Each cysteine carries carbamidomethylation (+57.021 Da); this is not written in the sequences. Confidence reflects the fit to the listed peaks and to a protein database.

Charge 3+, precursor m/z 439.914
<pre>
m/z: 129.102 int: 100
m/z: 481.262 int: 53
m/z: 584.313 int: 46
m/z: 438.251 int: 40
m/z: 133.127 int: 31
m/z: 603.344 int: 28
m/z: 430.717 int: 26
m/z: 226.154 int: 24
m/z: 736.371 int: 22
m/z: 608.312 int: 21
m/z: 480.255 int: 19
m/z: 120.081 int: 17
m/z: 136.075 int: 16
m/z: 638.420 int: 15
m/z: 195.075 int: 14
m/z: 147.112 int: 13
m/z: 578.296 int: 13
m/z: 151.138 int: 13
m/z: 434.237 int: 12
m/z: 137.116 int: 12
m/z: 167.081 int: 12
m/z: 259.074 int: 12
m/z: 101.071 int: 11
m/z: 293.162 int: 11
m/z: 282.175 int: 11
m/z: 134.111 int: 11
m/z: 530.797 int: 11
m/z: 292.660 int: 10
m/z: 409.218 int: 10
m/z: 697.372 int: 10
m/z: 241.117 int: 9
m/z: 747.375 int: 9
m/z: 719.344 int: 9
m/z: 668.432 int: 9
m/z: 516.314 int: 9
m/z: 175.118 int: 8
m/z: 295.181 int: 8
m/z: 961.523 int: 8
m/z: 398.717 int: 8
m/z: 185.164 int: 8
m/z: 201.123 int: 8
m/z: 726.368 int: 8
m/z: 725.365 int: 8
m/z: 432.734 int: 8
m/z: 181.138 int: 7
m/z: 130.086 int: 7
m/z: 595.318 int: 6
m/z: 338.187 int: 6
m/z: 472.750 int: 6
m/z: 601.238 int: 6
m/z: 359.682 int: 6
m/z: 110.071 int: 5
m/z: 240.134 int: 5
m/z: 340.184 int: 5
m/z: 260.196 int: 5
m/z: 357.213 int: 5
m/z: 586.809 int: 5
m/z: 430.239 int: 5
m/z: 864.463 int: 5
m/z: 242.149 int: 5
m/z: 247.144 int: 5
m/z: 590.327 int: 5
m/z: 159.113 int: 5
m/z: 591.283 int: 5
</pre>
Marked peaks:
m/z 175.118: y1 +R
m/z 409.218: y3 +AY
m/z 480.255: y4 +A
m/z 608.312: y5 +Q
m/z 736.371: y6 +Q
m/z 864.463: y7 +K
m/z 432.734: y7^2
m/z 961.523: y8 +P
m/z 481.262: y8^2
m/z 530.797: y9^2 +V
m/z 595.318: y10^2 +E
m/z 357.213: b3 +KEV
m/z 591.283: y5-NH3
m/z 719.344: y6-NH3
m/z 472.750: y8-NH3^2
m/z 586.809: y10-NH3^2
m/z 240.134: b2-H2O
m/z 241.117: b2-NH3
m/z 340.184: b3-NH3
m/z 434.237: parent-NH3^3
m/z 101.071: immonium Q
m/z 136.075: immonium Y
Peptide candidates:
* KEVPKQQAAYR (99%)
Modified residues: none; Calculated monoisotopic mass: 1316.7201 Da; Backbone bonds with an ion: 9 of 10; Protein match: Protein RCC2 (RCC2, Q9P258); Residues: 120-130; Taxon: Homo sapiens; Observed mass: 1316.720 Da; Residues the ladder does not order: A9-Y10

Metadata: Biological source: Homo sapiens. Recorded for this sample: extract: whole proteome; method: triplex SILAC (light/medium/heavy), basic reversed-phase fractionation, Q Exactive; silac mix: light lenalidomide 1 uM, medium lenalidomide 10 uM, heavy DMSO; fraction: 10. Digested with trypsin. MS2 fragmentation method: HCD.